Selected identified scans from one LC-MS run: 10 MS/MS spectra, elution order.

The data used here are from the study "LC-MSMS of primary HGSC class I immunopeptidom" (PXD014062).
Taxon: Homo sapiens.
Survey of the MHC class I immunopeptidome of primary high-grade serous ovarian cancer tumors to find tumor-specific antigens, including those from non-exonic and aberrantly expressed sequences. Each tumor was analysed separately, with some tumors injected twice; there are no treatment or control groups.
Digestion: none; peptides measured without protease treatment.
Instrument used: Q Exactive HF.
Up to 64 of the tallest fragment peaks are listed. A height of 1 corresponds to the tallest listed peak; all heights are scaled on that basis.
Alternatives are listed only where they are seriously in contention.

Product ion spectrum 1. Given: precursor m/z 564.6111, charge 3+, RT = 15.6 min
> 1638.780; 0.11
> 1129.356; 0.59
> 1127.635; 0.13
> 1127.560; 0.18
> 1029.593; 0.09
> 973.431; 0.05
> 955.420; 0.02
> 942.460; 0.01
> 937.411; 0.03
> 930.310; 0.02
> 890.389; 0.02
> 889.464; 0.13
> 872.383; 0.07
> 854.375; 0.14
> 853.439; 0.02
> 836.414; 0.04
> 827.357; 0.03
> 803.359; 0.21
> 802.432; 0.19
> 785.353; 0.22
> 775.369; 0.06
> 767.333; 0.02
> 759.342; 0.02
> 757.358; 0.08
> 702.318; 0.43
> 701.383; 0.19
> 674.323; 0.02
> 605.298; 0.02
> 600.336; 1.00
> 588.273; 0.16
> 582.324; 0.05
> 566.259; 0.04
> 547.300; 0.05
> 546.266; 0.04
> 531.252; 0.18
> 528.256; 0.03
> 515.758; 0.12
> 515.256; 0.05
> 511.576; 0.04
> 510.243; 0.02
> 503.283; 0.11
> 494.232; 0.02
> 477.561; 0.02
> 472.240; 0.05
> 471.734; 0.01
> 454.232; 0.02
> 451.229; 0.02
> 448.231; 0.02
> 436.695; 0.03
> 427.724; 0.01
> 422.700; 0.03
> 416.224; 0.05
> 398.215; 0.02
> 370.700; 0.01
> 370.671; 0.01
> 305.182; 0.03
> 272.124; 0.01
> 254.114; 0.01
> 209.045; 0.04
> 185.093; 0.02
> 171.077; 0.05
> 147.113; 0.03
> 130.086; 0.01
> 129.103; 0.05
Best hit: RSATDGNTSTTPPTSAK (confidence 99%)
Explained peaks: y6 = 600.336 | b7 = 702.318 | b8-H2O = 785.353 | b8 = 803.359 | y7 = 701.383 | y8 = 802.432 | b5 = 531.252 | b6 = 588.273 | y9 = 889.464 | y5 = 503.283 | b9-H2O = 872.383 | a8 = 775.369 | b10-H2O = 973.431 | y6-H2O = 582.324 | y1-H2O = 129.103 | b4 = 416.224 | y1 = 147.113 | b9-H2O++ = 436.695 | y3 = 305.182 | int PPTSA = 454.232 | a7 = 674.323 | b9 = 890.389 | b4-H2O = 398.215 | y1-NH3 = 130.086

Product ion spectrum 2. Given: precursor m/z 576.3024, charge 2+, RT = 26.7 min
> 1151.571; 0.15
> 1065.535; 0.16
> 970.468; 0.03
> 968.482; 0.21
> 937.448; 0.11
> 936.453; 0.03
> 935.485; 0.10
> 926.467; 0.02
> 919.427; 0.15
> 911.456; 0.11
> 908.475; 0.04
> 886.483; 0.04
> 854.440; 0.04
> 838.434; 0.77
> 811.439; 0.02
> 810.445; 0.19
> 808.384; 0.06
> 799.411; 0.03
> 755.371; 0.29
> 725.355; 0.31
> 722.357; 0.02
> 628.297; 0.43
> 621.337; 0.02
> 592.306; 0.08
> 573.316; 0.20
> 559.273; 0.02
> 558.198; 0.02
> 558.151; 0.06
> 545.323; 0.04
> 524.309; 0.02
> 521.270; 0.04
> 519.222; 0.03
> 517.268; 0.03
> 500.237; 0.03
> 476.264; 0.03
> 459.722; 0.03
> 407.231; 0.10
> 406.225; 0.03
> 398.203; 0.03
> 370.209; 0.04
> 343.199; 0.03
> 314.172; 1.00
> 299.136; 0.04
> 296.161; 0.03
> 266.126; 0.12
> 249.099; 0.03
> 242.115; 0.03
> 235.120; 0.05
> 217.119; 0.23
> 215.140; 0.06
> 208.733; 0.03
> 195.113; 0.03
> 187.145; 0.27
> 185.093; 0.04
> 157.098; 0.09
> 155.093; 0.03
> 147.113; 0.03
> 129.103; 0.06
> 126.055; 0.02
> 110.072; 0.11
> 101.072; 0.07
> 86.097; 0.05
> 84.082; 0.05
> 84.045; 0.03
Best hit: HQPHQPLPPT (confidence 99%)
Explained peaks: y3 = 314.172 | b7 = 838.434 | b5 = 628.297 | b6 = 725.355 | y2 = 217.119 | int PHQPL = 573.316 | b2 = 266.126 | Imm-H = 110.072 | b8 = 935.485 | Imm-Q = 101.072 | int PH = 235.120 | Imm-L/I = 86.097 | y8 = 886.483 | int HQPL = 476.264 | b4 = 500.237 | b2-NH3 = 249.099 | y3-H2O = 296.161 | Imm-Q-NH3 = 84.045 | int PP = 195.113 | y5 = 524.309

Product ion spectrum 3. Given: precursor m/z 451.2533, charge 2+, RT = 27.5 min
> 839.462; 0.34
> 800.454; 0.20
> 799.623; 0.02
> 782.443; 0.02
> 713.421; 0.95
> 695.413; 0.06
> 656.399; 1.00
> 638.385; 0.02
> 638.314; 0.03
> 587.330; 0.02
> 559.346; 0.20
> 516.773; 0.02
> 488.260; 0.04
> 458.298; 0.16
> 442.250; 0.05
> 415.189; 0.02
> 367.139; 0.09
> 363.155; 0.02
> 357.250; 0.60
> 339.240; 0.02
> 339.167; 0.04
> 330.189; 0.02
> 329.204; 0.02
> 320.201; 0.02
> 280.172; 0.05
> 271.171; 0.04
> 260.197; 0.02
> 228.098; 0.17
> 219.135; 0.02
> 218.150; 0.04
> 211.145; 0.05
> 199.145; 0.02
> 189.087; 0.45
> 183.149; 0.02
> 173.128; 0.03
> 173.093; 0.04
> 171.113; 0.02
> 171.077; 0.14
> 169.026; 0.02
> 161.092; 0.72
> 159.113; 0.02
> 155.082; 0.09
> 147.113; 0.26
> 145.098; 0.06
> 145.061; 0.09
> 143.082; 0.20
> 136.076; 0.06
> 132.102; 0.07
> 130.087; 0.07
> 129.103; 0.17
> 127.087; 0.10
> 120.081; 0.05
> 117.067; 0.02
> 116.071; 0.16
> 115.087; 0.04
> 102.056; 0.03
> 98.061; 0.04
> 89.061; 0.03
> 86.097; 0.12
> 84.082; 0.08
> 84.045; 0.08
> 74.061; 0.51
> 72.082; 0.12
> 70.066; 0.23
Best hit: TSGPTTPLK (confidence 99%)
Explained peaks: y6 = 656.399 | y7 = 713.421 | a2 = 161.092 | y3 = 357.250 | a1 = 74.061 | b2 = 189.087 | y1 = 147.113 | Imm-P = 70.066 | y5 = 559.346 | y8 = 800.454 | y1-H2O = 129.103 | b3-H2O = 228.098 | y4 = 458.298 | b2-H2O = 171.077 | Imm-L/I = 86.097 | int GP-CO = 127.087 | int SG = 145.061 | int GP = 155.082 | Imm-K-NH3 = 84.082 | y1-NH3 = 130.087 | y7-H2O = 695.413 | int PL = 211.145 | precursor-H2O++ = 442.250 | y5-H2O++ = 271.171 | y2 = 260.197 | y8-H2O = 782.443 | int SG-CO = 117.067 | y3-H2O = 339.240 | int PL-CO = 183.149 | y6-H2O = 638.385

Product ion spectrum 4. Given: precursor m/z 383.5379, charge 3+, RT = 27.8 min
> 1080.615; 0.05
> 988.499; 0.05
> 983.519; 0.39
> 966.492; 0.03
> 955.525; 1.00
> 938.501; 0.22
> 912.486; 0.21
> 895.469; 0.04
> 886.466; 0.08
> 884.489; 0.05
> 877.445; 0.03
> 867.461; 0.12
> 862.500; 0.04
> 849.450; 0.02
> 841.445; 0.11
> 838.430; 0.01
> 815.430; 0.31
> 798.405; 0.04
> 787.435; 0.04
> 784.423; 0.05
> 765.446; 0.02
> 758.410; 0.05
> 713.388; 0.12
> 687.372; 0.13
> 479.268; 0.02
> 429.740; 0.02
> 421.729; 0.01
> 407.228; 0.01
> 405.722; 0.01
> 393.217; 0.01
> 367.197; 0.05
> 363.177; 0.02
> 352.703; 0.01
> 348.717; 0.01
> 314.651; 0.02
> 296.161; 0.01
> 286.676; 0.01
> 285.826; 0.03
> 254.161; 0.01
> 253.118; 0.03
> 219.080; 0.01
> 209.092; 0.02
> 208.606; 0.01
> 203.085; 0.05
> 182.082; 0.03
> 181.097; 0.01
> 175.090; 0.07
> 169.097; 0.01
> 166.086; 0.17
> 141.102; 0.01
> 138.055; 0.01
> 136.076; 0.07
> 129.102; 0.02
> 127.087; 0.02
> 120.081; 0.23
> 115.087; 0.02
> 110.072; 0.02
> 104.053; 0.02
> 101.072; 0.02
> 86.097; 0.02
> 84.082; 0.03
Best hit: RMKRDQPAF (confidence 99%)
Explained peaks: a8 = 955.525 | b8 = 983.519 | b6 = 815.430 | Imm-F = 120.081 | b7 = 912.486 | y1 = 166.086 | b5 = 687.372 | a7 = 884.489 | a6 = 787.435 | b6-NH3 = 798.405 | Imm-K-NH3 = 84.082 | b8-NH3 = 966.492 | Imm-M = 104.053 | Imm-Q = 101.072 | b4++ = 286.676

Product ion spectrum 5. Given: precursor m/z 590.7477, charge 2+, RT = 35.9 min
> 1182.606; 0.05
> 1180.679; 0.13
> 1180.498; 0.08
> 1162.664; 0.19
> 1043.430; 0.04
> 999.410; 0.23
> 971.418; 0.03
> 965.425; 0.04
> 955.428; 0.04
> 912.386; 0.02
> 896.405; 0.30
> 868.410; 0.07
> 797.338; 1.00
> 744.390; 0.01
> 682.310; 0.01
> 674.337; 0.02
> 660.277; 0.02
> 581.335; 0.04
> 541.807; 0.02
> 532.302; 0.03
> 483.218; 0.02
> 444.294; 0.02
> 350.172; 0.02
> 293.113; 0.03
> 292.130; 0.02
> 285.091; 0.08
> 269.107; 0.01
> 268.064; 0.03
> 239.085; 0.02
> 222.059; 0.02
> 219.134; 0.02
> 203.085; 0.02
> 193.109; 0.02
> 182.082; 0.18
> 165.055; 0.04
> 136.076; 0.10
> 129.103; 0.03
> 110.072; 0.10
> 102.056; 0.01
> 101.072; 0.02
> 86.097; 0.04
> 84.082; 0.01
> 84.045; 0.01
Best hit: HMREAGDVCY (confidence 99%)
Explained peaks: b7 = 797.338 | b8 = 896.405 | b9 = 999.410 | y1 = 182.082 | Imm-Y = 136.076 | Imm-H = 110.072 | y2 = 285.091 | a8 = 868.410 | y9 = 1043.430 | a9 = 971.418 | y8 = 912.386 | int VC = 203.085 | Imm-E = 102.056 | b2 = 269.107 | Imm-E-H2O = 84.045 | b6 = 682.310

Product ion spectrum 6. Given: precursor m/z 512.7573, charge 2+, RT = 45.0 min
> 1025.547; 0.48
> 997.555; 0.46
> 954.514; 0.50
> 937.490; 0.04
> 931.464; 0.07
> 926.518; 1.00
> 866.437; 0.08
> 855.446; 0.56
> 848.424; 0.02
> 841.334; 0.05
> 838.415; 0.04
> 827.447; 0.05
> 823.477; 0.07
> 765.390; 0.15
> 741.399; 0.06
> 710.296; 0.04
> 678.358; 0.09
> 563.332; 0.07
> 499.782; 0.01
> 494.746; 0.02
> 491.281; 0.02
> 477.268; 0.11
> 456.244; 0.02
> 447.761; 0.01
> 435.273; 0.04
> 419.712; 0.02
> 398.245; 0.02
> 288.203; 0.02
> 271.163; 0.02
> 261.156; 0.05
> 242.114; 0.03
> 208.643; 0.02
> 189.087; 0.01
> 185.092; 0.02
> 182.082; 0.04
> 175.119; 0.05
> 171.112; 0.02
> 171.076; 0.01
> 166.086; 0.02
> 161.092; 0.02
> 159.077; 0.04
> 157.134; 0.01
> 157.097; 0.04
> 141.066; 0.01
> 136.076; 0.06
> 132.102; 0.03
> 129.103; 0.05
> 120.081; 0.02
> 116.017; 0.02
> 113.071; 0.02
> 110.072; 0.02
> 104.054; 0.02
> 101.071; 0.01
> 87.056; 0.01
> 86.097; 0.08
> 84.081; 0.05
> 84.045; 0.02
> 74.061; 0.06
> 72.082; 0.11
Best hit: GTTSDQFLR (confidence 90%)
Explained peaks: y6 = 765.390 | y5 = 678.358 | y7 = 866.437 | Imm-L/I = 86.097 | y4 = 563.332 | Imm-T = 74.061 | y1 = 175.119 | y3 = 435.273 | b2 = 159.077 | b3-H2O = 242.114 | Imm-Q-NH3 = 84.045 | y2 = 288.203 | y7-H2O = 848.424 | Imm-F = 120.081 | Imm-Q = 101.071 | b2-H2O = 141.066

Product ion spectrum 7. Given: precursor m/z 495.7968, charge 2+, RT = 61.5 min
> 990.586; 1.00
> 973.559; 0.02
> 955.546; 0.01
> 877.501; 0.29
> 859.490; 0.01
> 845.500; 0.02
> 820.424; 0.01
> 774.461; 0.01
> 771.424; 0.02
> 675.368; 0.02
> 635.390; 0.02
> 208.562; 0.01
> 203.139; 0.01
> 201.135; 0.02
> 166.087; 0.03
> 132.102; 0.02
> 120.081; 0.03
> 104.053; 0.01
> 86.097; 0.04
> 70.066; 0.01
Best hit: GAARYRLAL (confidence 90%)
Explained peaks: precursor = 990.586 | Imm-L/I = 86.097 | b6 = 675.368 | b7-NH3 = 771.424 | y1 = 132.102 | y7-NH3 = 845.500 | y5 = 635.390 | y6-NH3 = 774.461 | b8 = 859.490 | y2 = 203.139

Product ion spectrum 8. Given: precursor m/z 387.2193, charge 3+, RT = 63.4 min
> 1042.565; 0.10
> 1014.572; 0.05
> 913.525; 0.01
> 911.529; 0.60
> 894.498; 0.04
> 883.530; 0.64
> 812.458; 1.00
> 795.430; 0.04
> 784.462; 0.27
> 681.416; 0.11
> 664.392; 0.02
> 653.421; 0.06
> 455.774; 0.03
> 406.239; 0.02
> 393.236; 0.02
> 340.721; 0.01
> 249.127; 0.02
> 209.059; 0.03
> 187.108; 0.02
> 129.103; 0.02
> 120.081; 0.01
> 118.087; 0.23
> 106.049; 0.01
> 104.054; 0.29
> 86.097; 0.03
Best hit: RPRATVMVMV (confidence 90%)
Explained peaks: b7 = 812.458 | a8 = 883.530 | b8 = 911.529 | Imm-M = 104.054 | a7 = 784.462 | y1 = 118.087 | b6 = 681.416 | b9 = 1042.565 | a6 = 653.421 | a9 = 1014.572 | b7-NH3 = 795.430 | b8-NH3 = 894.498 | y2 = 249.127 | b6-NH3 = 664.392 | b3-NH3 = 393.236

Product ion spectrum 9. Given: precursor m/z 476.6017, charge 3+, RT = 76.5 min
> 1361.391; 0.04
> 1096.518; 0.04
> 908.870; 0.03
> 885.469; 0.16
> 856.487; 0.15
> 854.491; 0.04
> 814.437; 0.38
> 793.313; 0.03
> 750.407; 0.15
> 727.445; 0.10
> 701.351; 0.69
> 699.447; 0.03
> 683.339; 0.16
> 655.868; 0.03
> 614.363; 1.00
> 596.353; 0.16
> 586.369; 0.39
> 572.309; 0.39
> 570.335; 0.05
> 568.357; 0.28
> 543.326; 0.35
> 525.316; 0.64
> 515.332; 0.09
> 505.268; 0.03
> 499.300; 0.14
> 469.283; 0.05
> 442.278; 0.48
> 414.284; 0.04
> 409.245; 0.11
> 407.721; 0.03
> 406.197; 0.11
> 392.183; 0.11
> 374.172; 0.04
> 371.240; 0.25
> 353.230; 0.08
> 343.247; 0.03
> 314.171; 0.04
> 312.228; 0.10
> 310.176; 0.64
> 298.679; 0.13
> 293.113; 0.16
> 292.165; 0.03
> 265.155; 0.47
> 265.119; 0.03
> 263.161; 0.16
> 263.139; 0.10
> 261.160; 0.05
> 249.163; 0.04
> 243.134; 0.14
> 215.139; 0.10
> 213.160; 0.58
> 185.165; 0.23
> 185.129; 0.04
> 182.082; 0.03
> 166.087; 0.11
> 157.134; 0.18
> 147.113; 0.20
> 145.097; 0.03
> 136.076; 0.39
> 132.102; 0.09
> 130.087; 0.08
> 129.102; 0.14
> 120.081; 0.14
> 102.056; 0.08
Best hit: RTIATALEYVYK (confidence 99%)
Explained peaks: b6 = 614.363 | y5 = 701.351 | b5-H2O = 525.316 | y2 = 310.176 | b4 = 442.278 | Imm-Y = 136.076 | a6 = 586.369 | y4 = 572.309 | y6 = 814.437 | b5 = 543.326 | b3 = 371.240 | y1 = 147.113 | int IA-CO = 157.134 | y5-H2O = 683.339 | int EY = 293.113 | b6-H2O = 596.353 | y7 = 885.469 | b5-H2O++ = 263.161 | b8 = 856.487 | y1-H2O = 129.102 | int LE = 243.134 | b6-H2O++ = 298.679 | int LEY = 406.197 | y3 = 409.245 | int EYV = 392.183 | int TI = 215.139 | int YV = 263.139 | b7 = 727.445 | a5 = 515.332 | b3-H2O = 353.230 | Imm-E = 102.056 | y1-NH3 = 130.087 | int IA = 185.129 | int ALE = 314.171 | int EYV-H2O = 374.172 | a4 = 414.284 | int EY-CO = 265.119 | y6++ = 407.721 | a7 = 699.447 | y2-H2O = 292.165 | a3 = 343.247 | int LEYV = 505.268

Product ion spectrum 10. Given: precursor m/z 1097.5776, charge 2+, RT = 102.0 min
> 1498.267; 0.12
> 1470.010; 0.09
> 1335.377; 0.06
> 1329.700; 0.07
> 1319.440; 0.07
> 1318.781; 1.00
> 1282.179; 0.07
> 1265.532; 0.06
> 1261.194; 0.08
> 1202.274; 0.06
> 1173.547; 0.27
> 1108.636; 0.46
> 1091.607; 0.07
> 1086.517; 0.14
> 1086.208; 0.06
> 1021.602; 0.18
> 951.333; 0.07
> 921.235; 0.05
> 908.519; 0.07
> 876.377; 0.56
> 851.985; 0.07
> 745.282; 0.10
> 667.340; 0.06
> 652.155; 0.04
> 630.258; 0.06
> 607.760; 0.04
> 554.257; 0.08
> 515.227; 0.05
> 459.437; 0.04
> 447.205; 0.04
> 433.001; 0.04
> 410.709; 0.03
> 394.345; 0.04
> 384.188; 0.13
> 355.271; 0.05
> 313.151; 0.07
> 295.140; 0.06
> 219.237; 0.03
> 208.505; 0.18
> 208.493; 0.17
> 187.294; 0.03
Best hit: KLLPENNVLSPLPSQAMDDL (confidence 90%)
Explained peaks: b12 = 1318.781 | y8 = 876.377 | b10 = 1108.636 | y11 = 1173.547 | b9 = 1021.602 | y10 = 1086.517 | int PSQA = 384.188 | int PENNV = 554.257 | b10-NH3 = 1091.607 | int PSQ = 313.151 | b8 = 908.519 | int PSQAMD = 630.258 | int PSQ-H2O = 295.140 | int PENNVL = 667.340 | b3 = 355.271 | int PSQAM = 515.227